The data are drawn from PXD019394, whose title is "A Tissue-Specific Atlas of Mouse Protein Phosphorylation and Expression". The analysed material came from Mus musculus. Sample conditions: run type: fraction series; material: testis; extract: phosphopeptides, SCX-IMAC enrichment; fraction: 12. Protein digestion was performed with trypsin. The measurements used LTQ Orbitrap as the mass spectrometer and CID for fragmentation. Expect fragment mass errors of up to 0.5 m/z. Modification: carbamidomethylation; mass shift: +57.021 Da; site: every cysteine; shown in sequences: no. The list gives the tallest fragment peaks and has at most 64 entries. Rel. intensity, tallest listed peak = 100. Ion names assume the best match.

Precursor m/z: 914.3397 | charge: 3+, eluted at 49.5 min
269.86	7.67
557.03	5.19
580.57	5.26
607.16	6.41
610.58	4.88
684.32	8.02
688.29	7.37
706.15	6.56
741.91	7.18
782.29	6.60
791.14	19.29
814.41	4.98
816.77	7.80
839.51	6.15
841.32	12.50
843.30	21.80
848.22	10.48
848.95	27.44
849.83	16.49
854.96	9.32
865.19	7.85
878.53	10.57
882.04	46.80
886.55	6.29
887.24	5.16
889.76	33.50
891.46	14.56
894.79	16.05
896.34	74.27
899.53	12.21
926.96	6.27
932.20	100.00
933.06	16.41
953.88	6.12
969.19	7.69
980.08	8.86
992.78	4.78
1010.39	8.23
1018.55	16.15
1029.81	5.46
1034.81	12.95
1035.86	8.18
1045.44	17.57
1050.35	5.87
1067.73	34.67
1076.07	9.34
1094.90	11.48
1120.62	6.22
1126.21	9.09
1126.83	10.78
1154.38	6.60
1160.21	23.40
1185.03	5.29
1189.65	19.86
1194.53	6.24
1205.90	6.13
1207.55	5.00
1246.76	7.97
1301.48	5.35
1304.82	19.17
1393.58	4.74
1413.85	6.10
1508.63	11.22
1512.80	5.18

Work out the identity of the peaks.
607.16 (y6), 706.15 (y7), 932.20 (y9), 1045.44 (y10), 1160.21 (y11), 684.32 (b12++), 741.91 (b13++), 791.14 (b14++), 848.95 (b15++), 953.88 (b17++), 1018.55 (b18++), 1067.73 (b19++), 1304.82 (b24++), 688.29 (y7-H2O), 782.29 (b14-H2O++), 896.34 (b16-H2O++), 1189.65 (b22++ or y22++), 933.06 (y9 13C)

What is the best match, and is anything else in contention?
FSEMMDHMGGDEDVDLPEVDGADDD
Confidence in the match: 99%
Competing matches: none in contention

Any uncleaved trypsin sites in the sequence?
There are none.

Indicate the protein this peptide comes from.
Prostaglandin E synthase 3 (Ptges3, Q9R0Q7), residues 123 to 147.

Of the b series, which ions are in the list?
b12, b13, b14, b15, b17, b18, b19 and b24.